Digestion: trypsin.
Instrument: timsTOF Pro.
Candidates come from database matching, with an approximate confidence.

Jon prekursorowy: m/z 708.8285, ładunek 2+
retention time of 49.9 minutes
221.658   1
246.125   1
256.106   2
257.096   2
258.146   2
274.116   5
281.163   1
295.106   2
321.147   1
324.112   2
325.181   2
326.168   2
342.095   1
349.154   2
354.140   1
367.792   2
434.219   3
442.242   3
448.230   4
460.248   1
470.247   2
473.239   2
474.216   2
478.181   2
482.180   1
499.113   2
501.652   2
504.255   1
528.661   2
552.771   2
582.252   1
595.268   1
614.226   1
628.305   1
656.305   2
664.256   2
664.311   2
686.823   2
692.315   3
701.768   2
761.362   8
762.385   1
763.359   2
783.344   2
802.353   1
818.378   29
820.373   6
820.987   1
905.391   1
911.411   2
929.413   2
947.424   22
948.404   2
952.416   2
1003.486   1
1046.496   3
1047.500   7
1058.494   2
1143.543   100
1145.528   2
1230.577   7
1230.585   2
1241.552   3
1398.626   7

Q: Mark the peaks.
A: 246.125 is a2, 256.106 is b2-H2O, 274.116 is b2, 326.168 is internal PVE, 442.242 is a4, 448.230 is y3, 470.247 is b4, 474.216 is y8^2+, 628.305 is a6, 656.305 is b6, 664.311 is y5, 761.362 is y6, 818.378 is y7, 929.413 is y8-H2O, 947.424 is y8, 1046.496 is y9, 1143.543 is y10, 1230.577 is y11

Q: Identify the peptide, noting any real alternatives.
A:
#1 WSPVEGPTDIC(cam)R (0.99)

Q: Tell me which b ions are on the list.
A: b2, b4 and b6.